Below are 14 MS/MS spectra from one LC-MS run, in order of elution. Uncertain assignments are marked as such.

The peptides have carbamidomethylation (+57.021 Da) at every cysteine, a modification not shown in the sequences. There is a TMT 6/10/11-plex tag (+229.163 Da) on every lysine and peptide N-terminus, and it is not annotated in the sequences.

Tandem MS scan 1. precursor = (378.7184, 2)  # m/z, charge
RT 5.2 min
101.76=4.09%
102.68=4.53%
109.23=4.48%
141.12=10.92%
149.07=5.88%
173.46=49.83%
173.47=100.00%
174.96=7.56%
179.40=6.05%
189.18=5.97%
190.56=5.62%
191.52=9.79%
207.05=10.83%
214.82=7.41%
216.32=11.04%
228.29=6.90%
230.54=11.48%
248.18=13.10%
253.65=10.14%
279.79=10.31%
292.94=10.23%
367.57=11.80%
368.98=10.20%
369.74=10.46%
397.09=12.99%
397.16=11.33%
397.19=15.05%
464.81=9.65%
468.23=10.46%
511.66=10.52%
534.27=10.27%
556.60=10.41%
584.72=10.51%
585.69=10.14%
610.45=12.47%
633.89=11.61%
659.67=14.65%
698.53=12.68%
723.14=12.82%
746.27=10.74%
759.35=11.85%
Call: none found

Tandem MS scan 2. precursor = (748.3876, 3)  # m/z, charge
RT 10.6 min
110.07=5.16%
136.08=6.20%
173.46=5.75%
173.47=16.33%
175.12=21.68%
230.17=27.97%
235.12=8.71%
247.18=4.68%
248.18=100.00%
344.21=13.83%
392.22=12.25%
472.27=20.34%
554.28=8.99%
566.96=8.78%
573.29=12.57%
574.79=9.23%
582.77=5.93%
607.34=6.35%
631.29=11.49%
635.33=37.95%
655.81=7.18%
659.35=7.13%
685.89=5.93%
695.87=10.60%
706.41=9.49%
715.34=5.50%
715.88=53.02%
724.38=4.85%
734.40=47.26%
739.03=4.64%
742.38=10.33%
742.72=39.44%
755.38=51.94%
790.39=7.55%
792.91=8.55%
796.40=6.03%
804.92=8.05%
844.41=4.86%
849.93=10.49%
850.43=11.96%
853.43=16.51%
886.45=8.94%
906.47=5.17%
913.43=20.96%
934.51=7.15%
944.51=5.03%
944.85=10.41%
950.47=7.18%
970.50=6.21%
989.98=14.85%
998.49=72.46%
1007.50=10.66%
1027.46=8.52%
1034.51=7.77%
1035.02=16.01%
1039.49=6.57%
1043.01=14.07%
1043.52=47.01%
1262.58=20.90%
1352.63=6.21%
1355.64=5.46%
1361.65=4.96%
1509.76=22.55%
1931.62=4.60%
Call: not identified

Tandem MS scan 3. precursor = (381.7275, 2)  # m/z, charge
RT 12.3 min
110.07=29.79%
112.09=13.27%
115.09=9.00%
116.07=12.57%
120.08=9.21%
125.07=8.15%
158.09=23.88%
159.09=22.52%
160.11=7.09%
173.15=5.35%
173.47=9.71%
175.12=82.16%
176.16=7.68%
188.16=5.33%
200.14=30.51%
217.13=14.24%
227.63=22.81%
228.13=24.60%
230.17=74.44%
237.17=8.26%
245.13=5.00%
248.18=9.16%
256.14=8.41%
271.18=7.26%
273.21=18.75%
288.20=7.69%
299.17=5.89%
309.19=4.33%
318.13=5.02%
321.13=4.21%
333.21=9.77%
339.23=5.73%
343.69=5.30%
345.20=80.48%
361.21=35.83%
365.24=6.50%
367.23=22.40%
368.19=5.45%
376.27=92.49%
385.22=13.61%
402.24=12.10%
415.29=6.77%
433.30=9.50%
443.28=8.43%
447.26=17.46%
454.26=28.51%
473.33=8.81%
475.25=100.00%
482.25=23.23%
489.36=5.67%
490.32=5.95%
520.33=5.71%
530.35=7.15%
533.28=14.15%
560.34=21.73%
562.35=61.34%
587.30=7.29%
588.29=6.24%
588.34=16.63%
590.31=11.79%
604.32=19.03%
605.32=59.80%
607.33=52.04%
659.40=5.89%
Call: no confident match

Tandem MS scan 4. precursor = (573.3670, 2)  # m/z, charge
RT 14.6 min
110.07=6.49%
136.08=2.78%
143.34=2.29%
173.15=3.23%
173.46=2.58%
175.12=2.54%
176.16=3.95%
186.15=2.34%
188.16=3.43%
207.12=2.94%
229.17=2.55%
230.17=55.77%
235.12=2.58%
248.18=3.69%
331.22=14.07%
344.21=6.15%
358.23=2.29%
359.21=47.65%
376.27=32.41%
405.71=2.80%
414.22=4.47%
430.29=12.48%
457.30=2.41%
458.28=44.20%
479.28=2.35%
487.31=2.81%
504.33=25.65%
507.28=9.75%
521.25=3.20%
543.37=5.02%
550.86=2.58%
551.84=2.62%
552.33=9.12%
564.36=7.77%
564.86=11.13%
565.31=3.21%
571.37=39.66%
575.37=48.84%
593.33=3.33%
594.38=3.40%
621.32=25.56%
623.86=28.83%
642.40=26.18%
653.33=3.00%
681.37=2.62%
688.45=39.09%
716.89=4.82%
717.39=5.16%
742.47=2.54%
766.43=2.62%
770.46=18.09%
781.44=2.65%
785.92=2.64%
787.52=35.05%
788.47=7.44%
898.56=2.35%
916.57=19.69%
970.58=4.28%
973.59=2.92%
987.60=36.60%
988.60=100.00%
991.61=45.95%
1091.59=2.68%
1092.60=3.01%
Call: unknown

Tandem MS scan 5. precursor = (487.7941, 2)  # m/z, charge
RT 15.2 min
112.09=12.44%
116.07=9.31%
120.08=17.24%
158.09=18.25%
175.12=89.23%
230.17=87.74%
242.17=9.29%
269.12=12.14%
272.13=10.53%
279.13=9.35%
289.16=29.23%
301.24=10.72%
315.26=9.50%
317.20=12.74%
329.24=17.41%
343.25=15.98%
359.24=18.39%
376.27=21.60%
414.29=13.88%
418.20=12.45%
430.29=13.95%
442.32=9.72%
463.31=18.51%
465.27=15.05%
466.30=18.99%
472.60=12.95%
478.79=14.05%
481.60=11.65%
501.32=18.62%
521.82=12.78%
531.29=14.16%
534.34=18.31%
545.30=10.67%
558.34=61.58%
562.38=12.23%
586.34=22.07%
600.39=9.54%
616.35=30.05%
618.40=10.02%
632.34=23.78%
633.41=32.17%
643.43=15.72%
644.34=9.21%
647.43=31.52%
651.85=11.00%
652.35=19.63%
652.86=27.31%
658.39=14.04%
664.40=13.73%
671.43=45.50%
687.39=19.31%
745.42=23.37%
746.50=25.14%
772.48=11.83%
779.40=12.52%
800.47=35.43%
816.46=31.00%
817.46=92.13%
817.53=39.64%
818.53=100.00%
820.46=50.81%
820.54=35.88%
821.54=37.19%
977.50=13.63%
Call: SIAGLER
Confidence: likely
Peak labels: 112.09 -> immonium R-NH3, 158.09 -> y1-NH3, 175.12 -> y1, 230.17 -> cleaved tag, 317.20 -> b1, 430.29 -> b2, 478.79 -> p-H2O^2, 501.32 -> b3, 545.30 -> y5, 558.34 -> b4, 643.43 -> a5, 658.39 -> y6, 671.43 -> b5, 772.48 -> a6, 800.47 -> b6

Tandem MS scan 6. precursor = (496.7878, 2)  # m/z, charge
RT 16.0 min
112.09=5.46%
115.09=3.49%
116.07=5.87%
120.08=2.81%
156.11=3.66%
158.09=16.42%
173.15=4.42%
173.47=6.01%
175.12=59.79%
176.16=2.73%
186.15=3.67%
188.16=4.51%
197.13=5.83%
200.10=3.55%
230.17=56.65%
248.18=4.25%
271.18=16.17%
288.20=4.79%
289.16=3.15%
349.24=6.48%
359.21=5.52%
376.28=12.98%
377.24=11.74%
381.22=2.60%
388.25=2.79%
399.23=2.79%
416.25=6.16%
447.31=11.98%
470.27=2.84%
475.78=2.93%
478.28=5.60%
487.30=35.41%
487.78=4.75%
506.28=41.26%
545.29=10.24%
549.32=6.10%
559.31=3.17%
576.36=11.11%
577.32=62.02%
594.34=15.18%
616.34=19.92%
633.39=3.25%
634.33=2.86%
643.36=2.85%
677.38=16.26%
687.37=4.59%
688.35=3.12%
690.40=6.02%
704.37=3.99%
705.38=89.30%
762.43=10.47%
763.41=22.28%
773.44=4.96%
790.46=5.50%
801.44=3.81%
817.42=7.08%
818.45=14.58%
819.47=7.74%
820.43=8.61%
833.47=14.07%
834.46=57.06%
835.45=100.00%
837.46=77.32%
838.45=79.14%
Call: FEGAAIR
Confidence: possible
Not ruled out: FEAGAIR [unlikely]
The peaks leave doubt about the order of one residue pair.
Peak labels (top candidate): 112.09 -> immonium R-NH3, 120.08 -> immonium F, 158.09 -> y1-NH3, 175.12 -> y1, 200.10 -> internal GAA, 230.17 -> cleaved tag, 271.18 -> y2-NH3, 288.20 -> y2, 349.24 -> a1, 377.24 -> b1, 470.27 -> y5-NH3, 478.28 -> a2, 487.30 -> y5, 487.78 -> p-H2O^2, 506.28 -> b2, 545.29 -> b3-H2O, 616.34 -> y6, 677.38 -> a5, 687.37 -> b5-H2O, 705.38 -> b5, 790.46 -> a6, 818.45 -> b6

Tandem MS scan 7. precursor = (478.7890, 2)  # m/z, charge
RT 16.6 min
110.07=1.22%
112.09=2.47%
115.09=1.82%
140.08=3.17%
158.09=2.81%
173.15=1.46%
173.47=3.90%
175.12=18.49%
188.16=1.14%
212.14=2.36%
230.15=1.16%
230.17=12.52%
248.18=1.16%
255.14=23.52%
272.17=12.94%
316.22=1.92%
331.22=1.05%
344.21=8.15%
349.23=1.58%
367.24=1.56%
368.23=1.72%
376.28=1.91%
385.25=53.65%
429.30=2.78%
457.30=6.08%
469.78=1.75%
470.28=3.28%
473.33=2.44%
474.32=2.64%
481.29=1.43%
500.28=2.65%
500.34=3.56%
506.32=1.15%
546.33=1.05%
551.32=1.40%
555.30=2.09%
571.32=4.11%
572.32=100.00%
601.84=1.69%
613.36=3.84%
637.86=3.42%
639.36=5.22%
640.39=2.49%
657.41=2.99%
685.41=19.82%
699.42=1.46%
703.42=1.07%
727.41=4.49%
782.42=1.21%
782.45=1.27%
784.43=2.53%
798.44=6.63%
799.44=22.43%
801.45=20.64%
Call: no peptide assigned

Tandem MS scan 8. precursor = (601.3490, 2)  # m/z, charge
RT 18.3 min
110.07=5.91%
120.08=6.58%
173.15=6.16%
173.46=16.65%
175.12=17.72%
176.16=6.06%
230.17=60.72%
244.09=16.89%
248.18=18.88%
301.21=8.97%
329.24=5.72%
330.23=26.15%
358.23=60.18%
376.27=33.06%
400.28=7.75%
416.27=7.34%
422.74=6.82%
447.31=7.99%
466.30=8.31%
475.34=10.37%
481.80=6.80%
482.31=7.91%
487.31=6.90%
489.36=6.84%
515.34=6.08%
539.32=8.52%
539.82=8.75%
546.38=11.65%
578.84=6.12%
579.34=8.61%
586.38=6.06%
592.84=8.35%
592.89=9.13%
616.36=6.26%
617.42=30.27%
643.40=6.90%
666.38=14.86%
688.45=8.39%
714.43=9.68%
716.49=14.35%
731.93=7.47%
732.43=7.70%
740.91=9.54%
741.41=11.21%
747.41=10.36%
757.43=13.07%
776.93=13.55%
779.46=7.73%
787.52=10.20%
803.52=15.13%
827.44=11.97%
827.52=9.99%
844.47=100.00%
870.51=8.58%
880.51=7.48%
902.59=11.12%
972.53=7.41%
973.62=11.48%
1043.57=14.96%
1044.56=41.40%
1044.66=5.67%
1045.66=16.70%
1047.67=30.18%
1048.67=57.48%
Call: QPPNITFR
Confidence: probable
Peak labels: 120.08 -> immonium F, 175.12 -> y1, 230.17 -> cleaved tag, 330.23 -> a1, 358.23 -> b1, 422.74 -> y7^2, 592.84 -> p-NH3^2, 666.38 -> b4, 747.41 -> y6, 779.46 -> b5, 827.44 -> y7-NH3, 844.47 -> y7, 880.51 -> b6

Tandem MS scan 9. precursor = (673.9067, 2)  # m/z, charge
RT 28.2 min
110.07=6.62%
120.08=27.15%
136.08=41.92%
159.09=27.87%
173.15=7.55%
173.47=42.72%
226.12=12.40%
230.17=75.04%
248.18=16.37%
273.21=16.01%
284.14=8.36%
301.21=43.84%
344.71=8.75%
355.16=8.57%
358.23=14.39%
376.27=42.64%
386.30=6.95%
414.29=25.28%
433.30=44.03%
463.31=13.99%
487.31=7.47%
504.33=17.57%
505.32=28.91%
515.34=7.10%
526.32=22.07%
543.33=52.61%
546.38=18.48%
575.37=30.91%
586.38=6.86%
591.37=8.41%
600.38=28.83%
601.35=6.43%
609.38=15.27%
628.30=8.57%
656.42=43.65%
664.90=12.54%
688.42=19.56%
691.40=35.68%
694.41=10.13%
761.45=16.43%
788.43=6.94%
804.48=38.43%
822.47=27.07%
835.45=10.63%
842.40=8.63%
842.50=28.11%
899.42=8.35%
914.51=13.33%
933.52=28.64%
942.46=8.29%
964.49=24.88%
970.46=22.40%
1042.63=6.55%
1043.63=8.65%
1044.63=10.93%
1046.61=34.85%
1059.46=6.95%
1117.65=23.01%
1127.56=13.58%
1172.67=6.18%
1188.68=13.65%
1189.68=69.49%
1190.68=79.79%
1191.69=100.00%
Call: ALELWKE
Confidence: probable
Peak labels: 159.09 -> immonium W, 230.17 -> cleaved tag, 273.21 -> a1, 301.21 -> b1, 386.30 -> a2, 414.29 -> b2, 487.31 -> y2-H2O, 505.32 -> y2, 515.34 -> a3, 543.33 -> b3, 600.38 -> b6^2, 656.42 -> b4, 664.90 -> p-H2O^2, 691.40 -> y3, 804.48 -> y4, 842.50 -> b5, 933.52 -> y5, 1046.61 -> y6

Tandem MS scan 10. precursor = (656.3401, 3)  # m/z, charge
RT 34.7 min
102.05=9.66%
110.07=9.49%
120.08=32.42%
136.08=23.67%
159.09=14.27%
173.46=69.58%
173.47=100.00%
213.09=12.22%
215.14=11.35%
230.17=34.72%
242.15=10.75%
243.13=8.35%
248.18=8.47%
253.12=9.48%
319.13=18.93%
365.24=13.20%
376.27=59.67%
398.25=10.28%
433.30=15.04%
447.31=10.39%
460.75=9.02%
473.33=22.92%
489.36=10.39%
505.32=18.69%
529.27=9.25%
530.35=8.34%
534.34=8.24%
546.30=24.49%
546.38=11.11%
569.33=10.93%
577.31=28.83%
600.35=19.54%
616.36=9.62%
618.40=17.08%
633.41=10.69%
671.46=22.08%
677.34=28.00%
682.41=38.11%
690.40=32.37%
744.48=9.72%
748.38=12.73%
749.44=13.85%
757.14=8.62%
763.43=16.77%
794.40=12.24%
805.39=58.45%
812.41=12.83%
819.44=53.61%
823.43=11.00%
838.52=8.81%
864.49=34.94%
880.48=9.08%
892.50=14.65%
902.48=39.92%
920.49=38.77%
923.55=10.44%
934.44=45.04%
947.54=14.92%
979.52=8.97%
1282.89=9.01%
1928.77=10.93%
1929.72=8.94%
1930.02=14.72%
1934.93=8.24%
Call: FAELETLEGAMNSLGR
Confidence: confident
Peak labels: 102.05 -> immonium E, 120.08 -> immonium F, 230.17 -> cleaved tag, 529.27 -> y5-NH3, 546.30 -> y5, 577.31 -> b3, 677.34 -> y6, 690.40 -> b4, 748.38 -> y7, 805.39 -> y8, 819.44 -> b5, 892.50 -> a6, 902.48 -> b6-H2O, 920.49 -> b6, 934.44 -> y9

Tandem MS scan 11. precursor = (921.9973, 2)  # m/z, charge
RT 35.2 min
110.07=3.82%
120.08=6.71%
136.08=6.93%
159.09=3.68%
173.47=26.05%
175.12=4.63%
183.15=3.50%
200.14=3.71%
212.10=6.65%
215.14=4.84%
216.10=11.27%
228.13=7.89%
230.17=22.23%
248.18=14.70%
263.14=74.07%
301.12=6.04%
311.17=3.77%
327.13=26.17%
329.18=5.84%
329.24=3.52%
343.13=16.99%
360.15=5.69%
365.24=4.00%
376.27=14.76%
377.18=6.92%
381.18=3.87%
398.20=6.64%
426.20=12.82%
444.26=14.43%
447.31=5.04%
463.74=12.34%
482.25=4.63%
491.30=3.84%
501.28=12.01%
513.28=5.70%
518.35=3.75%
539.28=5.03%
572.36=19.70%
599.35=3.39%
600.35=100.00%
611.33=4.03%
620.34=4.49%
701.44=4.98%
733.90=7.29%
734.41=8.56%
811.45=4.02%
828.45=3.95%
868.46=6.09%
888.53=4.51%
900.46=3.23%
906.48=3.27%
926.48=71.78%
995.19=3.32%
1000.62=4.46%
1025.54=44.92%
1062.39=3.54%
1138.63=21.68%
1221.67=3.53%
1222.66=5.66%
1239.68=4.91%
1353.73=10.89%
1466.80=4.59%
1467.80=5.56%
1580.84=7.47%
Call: none found

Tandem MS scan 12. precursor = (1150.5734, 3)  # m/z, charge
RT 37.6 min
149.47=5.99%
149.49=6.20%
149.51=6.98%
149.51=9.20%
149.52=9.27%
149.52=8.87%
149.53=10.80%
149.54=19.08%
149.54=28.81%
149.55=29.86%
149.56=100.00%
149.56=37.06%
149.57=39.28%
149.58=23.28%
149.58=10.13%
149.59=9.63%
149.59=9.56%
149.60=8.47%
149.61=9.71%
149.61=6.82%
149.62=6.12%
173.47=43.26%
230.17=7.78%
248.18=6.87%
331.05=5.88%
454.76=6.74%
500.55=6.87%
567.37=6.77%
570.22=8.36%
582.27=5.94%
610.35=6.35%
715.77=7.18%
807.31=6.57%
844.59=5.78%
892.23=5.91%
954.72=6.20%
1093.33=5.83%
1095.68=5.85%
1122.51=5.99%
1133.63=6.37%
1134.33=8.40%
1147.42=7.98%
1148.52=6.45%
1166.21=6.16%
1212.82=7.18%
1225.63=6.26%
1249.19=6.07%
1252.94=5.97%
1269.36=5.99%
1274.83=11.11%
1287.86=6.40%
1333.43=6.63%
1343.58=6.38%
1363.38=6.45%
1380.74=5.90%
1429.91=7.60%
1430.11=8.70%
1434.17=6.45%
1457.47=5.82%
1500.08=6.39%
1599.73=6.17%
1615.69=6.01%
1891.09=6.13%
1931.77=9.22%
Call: no peptide assigned

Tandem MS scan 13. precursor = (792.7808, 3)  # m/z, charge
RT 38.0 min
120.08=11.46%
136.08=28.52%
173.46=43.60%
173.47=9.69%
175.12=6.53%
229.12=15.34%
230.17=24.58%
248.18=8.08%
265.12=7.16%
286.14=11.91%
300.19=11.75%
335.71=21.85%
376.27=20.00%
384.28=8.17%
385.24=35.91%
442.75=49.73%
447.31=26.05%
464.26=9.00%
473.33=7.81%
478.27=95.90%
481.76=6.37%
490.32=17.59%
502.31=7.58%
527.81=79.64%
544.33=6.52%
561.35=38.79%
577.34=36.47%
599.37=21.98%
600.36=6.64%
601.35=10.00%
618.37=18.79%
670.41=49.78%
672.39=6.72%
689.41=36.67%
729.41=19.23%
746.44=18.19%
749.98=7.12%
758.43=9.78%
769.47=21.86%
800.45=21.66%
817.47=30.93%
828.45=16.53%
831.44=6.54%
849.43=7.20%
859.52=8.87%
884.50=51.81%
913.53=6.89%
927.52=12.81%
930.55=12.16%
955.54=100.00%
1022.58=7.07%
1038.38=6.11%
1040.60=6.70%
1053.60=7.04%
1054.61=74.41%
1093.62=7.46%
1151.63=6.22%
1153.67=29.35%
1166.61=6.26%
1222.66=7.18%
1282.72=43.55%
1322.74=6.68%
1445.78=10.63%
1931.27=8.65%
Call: QGAIIRADVHMGPDGRPK
Confidence: likely
Peak labels: 230.17 -> cleaved tag, 286.14 -> internal ADV, 376.27 -> y1, 473.33 -> y2, 478.27 -> y7^2, 527.81 -> b8^2, 577.34 -> b9^2, 599.37 -> b4, 955.54 -> y7, 1054.61 -> b8, 1153.67 -> b9

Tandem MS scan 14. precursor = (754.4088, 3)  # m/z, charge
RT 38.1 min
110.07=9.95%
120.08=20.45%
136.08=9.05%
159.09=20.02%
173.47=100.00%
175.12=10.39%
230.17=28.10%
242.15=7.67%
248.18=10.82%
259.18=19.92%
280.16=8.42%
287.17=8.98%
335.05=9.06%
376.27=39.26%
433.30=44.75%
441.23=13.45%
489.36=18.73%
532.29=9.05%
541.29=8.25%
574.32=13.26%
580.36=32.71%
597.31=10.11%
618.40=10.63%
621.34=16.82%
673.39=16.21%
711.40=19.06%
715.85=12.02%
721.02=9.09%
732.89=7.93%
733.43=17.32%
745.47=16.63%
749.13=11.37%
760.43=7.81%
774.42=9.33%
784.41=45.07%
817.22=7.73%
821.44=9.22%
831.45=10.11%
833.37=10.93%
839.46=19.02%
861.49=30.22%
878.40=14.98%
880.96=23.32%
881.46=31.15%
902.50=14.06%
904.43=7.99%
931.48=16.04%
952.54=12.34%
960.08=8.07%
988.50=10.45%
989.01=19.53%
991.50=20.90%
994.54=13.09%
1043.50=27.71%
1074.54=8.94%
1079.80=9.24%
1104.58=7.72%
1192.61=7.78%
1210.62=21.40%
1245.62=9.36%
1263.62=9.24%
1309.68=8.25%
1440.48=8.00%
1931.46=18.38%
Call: YIDYPLSEVLQMFGK
Confidence: probable
Peak labels: 120.08 -> immonium F, 136.08 -> immonium Y, 230.17 -> cleaved tag, 376.27 -> y1, 433.30 -> y2, 580.36 -> y3, 621.34 -> b3, 711.40 -> y4, 784.41 -> b4, 839.46 -> y5, 881.46 -> b5, 952.54 -> y6, 994.54 -> b6, 1192.61 -> b8-H2O, 1210.62 -> b8, 1309.68 -> b9

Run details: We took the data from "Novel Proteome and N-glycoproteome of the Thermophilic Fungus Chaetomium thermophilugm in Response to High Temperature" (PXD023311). Species: Thermochaetoides thermophila. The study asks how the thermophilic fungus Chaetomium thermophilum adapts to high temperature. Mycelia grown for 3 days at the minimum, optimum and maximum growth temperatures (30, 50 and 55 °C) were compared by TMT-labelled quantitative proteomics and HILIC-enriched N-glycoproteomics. Mycelium ground in liquid nitrogen, phenol extraction, trypsin digestion, TMT-10plex labelling, high-pH reversed-phase fractionation; HILIC glycopeptide enrichment with PNGase F deglycosylation; nanoLC-MS/MS data-dependent acquisition on Orbitrap. The sample: strain: CGMCC 3.17990; material: mycelium; medium: CCM medium; time: 3 days growth; temperature: 30, 50 and 55 °C mixed in one TMT set; fraction: 4. The digesting enzyme was trypsin. Run on Q Exactive Plus, fragmented with HCD.